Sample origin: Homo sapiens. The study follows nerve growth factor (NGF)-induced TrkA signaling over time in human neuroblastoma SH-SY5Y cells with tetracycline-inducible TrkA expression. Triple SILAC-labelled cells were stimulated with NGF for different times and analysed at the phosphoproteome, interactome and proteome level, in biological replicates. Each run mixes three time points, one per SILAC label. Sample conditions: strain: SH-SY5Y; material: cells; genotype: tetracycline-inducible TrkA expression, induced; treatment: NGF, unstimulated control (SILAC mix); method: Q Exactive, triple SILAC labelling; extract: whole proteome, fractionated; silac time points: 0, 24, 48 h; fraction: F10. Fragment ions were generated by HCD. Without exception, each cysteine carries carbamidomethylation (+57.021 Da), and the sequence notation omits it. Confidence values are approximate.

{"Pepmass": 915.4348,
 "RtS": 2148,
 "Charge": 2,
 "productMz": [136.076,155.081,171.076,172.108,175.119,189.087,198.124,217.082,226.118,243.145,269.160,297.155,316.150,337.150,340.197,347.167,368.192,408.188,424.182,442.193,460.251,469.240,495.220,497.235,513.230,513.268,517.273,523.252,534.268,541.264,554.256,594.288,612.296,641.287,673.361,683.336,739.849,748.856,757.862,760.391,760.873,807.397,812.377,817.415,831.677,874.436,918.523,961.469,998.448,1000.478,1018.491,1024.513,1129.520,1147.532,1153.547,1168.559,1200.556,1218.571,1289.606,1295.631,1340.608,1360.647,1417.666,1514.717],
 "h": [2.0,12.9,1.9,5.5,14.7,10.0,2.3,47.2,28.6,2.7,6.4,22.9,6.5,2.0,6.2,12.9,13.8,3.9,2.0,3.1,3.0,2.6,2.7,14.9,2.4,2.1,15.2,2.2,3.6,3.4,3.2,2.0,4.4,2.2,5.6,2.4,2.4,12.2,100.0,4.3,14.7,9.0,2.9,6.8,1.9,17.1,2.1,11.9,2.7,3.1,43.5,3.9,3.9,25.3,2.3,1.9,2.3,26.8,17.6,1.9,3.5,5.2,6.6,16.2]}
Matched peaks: [(175.119, "y1 +R"), (347.167, "y3 +GD"), (460.251, "y4 +I"), (517.273, "y5 +G"), (673.361, "y7 +GV"), (760.391, "y8 +S"), (817.415, "y9 +G"), (874.436, "y10 +G"), (961.469, "y11 +S"), (1018.491, "y12 +G"), (1147.532, "y13 +E"), (1218.571, "y14 +A"), (1289.606, "y15 +A"), (1360.647, "y16 +A"), (1417.666, "y17 +G"), (1514.717, "y18 +P"), (757.862, "y18^2"), (807.397, "y19^2 +V"), (217.082, "b2 +SE"), (316.150, "b3 +V"), (541.264, "b6 +PGA"), (612.296, "b7 +A"), (683.336, "b8 +A"), (812.377, "b9 +E"), (1000.478, "y12-18"), (1129.520, "y13-18"), (1200.556, "y14-18"), (748.856, "y18-18^2"), (523.252, "b6-18"), (594.288, "b7-18"), (189.087, "a2"), (513.268, "a6"), (155.081, "internal PG"), (226.118, "internal PGA"), (297.155, "internal PGAA"), (368.192, "internal PGAAA"), (497.235, "internal PGAAAE")]
Top candidate: SEVPGAAAEGSGGSGVGIGDR (99%)
Mods: none; Elemental formula: C73H120N24O31; Share of listed intensity explained: 85%; Cleavages seen: 17 of 20; From protein: Endoplasmic reticulum membrane protein complex subunit 7 (EMC7, Q9NPA0); Position in protein: 24-44; Species: Homo sapiens; Measured neutral mass: 1828.855 Da